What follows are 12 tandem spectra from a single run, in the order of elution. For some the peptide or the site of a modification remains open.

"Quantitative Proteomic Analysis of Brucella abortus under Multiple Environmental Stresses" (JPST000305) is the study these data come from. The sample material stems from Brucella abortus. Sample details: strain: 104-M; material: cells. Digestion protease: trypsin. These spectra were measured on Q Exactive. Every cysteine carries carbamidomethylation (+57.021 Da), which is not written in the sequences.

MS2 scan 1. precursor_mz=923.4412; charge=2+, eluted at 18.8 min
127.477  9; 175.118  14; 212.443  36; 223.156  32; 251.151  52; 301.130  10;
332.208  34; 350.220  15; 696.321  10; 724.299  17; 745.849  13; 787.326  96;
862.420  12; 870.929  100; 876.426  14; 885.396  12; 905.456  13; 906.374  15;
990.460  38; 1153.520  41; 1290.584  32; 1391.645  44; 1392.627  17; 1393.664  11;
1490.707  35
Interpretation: no reliable match

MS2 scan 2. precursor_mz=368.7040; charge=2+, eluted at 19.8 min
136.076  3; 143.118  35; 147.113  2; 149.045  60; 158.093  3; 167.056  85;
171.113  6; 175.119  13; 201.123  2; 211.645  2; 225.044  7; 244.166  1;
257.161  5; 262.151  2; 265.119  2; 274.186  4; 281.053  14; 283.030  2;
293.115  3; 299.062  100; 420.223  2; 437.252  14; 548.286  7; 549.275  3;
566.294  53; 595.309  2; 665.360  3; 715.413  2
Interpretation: no reliable match

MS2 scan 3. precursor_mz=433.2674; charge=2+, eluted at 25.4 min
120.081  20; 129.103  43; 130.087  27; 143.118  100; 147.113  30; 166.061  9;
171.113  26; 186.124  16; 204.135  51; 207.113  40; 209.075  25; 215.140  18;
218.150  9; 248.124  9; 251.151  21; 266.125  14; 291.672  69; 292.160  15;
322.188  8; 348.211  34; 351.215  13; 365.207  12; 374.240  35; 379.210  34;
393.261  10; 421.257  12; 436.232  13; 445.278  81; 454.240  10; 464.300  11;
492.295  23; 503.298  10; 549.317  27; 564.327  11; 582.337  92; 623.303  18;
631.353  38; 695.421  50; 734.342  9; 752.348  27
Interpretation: unknown

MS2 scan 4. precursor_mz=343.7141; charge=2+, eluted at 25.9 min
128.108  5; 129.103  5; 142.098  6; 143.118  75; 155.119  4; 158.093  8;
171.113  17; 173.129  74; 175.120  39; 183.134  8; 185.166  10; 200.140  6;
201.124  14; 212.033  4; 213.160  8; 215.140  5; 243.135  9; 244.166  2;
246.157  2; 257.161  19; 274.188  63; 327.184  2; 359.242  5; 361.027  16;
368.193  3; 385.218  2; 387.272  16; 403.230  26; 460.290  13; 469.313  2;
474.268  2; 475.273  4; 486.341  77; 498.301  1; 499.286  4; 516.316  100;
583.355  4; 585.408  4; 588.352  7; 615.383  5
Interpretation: AKAATPK [very low, 35%]
Assignments: y2+ 244.166, y6+ 615.383, b2+ 200.140, y1-H2O+ 129.103

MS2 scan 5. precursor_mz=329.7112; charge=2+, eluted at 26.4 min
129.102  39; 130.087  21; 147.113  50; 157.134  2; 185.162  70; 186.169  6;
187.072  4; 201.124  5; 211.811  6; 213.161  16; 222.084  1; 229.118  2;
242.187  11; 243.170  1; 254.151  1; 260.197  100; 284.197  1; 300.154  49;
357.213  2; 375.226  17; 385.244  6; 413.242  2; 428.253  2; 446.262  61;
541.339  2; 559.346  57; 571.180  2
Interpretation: not identified

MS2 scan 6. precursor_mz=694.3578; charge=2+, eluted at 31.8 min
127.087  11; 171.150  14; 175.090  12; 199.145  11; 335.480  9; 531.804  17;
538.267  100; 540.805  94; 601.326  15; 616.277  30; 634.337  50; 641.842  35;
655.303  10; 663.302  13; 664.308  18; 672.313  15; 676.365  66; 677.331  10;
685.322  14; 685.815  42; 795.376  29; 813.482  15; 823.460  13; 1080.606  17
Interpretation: not identified

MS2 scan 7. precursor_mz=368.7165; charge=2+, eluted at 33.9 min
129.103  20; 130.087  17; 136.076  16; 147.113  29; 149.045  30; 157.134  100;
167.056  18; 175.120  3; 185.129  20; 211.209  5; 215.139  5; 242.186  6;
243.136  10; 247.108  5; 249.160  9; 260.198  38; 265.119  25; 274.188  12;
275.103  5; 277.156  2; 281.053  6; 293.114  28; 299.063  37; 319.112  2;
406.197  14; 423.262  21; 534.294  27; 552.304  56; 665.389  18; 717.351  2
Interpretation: no confident match

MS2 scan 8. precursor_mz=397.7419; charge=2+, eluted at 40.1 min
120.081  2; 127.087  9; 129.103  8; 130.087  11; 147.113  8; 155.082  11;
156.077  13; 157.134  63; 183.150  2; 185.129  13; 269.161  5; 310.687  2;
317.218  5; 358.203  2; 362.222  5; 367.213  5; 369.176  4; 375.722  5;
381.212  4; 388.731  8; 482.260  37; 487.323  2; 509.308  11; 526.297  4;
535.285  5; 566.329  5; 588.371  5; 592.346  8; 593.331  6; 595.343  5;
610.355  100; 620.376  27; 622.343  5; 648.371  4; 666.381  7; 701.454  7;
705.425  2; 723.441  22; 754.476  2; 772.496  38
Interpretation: unknown

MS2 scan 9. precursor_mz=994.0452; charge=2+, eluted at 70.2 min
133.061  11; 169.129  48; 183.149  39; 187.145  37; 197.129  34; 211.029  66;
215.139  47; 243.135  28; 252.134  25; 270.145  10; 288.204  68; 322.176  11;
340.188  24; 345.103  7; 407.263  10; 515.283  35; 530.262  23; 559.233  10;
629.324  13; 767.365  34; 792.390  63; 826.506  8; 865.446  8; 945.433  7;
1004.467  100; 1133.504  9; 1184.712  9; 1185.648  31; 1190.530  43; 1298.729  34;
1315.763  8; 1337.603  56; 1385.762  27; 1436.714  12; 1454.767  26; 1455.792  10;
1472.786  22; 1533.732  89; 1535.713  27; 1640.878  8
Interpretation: no confident match
Several fragments fit a peptide of similar m/z: ELPLPVFGEPDYPEDIR (2+, m/z 993.50): b2+ 243.135, y2+ 288.204, b3+ 340.188, y5+ 629.324, y6+ 792.390, y8+ 1004.467, y9+ 1133.504, y10+ 1190.530, y11+ 1337.603, y13+ 1533.732

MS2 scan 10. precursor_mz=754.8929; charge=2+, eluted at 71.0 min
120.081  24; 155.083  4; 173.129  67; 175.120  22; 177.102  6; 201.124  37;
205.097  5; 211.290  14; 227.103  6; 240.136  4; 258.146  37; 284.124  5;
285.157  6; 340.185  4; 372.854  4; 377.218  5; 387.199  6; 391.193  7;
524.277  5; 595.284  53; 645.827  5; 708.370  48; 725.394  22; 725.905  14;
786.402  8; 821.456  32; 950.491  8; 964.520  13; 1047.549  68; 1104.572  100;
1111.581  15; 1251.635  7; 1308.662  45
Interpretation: no peptide assigned

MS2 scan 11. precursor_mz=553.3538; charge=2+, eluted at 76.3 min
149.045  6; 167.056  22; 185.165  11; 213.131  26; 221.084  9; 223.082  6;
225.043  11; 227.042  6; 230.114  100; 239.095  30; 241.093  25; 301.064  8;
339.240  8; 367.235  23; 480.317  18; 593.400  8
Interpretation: unassigned

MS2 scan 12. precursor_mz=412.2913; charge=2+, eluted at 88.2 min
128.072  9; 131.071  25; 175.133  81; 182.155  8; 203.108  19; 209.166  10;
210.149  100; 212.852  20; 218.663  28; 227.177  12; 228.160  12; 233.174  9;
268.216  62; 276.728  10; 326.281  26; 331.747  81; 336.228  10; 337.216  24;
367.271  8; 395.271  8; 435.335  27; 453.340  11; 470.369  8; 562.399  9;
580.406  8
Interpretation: unidentified